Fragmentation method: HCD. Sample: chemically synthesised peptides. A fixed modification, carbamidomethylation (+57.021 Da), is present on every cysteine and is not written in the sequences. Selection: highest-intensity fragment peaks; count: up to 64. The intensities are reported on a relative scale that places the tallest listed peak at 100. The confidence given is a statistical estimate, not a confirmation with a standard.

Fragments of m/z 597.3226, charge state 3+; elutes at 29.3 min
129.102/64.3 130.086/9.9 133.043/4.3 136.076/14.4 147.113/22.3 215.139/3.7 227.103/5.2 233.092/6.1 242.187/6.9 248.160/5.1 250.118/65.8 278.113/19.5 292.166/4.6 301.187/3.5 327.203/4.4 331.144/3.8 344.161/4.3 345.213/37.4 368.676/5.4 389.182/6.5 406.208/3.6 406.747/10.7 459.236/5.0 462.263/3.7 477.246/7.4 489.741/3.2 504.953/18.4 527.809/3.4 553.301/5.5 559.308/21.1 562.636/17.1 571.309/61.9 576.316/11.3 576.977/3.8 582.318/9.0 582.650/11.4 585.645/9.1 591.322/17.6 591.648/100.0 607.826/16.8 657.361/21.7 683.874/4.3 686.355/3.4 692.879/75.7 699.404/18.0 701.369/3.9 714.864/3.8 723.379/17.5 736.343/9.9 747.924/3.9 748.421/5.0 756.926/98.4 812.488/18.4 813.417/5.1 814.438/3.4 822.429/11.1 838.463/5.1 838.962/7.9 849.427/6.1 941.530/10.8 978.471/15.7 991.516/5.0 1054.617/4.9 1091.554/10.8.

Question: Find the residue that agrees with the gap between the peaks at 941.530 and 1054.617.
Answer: Spacing 113.087 -> leucine or isoleucine (L/I), residue mass 113.084.

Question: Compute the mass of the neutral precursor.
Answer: By the relation M = (m/z − 1.00728) × 3, M is 1788.946 Da.

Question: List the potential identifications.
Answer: NYKAVCLELKPEPTK [almost certain]

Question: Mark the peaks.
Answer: 129.102: y1-H2O, 130.086: y1-NH3, 133.043: immonium C(cam), 136.076: immonium Y, 147.113: y1, 227.103: PE internal, 242.187: LK internal, 248.160: y2, 250.118: a2, 278.113: b2, 292.166: YK internal, 327.203: y3-H2O, 331.144: AVC internal, 345.213: y3, 368.676: b6++, 389.182: b3-NH3, 406.208: b3, 406.747: y7++, 459.236: b4-H2O, 462.263: y8-H2O++, 477.246: b4, 489.741: b8++, 504.953: y13+++, 527.809: y9++, 553.301: y5-H2O, 559.308: y14+++, 571.309: y5, 576.316: b5, 591.322: precursor-H2O+++, 591.648: precursor-NH3+++, 607.826: y10++, 657.361: y11++, 683.874: y12-H2O++, 692.879: y12++, 699.404: y6, 714.864: b12-NH3++, 723.379: b12++, 736.343: b6, 747.924: y13-H2O++, 748.421: y13-H2O++ iso1, 756.926: y13++, 812.488: y7, 813.417: b14-H2O++, 822.429: b14++, 838.463: y14++, 838.962: y14++ iso1, 849.427: b7, 941.530: y8, 978.471: b8, 1054.617: y9, 1091.554: b9